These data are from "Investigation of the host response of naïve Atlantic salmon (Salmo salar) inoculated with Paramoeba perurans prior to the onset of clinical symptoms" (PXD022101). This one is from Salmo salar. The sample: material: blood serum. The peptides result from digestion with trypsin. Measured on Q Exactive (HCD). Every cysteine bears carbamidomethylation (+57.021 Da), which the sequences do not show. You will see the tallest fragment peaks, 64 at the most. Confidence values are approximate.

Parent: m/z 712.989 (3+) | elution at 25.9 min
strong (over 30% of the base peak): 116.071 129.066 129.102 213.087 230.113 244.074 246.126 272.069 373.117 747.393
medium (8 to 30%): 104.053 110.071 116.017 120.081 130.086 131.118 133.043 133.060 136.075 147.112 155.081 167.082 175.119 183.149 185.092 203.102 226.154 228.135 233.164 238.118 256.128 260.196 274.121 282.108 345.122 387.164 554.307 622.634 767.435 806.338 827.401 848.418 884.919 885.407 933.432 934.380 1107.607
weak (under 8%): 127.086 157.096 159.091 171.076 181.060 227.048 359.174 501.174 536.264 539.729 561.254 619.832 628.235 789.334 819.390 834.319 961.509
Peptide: (-17.03)-QCPDCPSAMPKDHQEILK
Assignment confidence: firm
Theoretical neutral mass: 2135.9438 Da
Intensity explained: 41%
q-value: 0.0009
Taxon: Salmo salar
Observed mass: 2135.945 Da
Order not fixed by the main ion series: Q1-C2, P6-A8, P10-D12, H13-I16
Fragment assignments: y1 = 147.112, y2 = 260.196, y6 = 767.435, y9 = 1107.607, y9 2+ = 554.307, y10 2+ = 619.832, y13 2+ = 747.393, y14 2+ = 827.401, y15 2+ = 884.919, y16 2+ = 933.432, y16 3+ = 622.634, b2 = 272.069, y1-H2O = 129.102, y1-NH3 = 130.086, a2 = 244.074, internal PSA-H2O = 238.118, internal PSA = 256.128, internal CPS = 345.122, internal CPD = 373.117, internal PDCPSA = 628.235, immonium M = 104.053, immonium H = 110.071, immonium C(cam) = 133.043